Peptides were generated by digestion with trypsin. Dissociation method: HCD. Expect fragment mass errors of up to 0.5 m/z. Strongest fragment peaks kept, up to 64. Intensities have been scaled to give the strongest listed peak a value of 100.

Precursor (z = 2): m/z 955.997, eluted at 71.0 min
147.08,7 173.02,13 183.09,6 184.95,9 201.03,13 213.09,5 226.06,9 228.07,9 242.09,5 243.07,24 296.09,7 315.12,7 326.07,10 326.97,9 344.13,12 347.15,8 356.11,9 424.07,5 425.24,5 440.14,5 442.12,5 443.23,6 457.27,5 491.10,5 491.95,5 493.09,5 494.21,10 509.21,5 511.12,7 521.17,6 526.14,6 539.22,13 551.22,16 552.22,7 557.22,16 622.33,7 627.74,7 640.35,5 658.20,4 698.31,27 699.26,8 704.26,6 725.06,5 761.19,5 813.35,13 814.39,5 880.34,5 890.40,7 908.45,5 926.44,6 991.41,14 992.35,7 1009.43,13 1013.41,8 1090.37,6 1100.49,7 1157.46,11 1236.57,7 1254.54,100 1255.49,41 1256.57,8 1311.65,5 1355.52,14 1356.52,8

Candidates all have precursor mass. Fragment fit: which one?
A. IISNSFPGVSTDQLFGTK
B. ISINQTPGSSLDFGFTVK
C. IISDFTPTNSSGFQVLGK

The answer is B.

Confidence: 0.99
What each peak is:
m/z 147.08: y1
m/z 173.02: a2
m/z 183.09: b2-H2O
m/z 201.03: b2
m/z 228.07: y2-H2O
m/z 296.09: b3-H2O
m/z 347.15: y3
m/z 494.21: y4
m/z 539.22: b5-NH3
m/z 551.22: y5
m/z 552.22: y5 isotope
m/z 627.74: y12²⁺
m/z 640.35: b6-NH3
m/z 698.31: y6
m/z 699.26: y6 isotope
m/z 813.35: y7
m/z 814.39: y7 isotope
m/z 880.34: b9-H2O
m/z 890.40: y17-H2O²⁺
m/z 908.45: y8-H2O
m/z 926.44: y8
m/z 1013.41: y9
m/z 1100.49: y10
m/z 1157.46: y11
m/z 1236.57: y12-H2O
m/z 1254.54: y12
m/z 1255.49: y12 isotope
m/z 1355.52: y13
m/z 1356.52: y13 isotope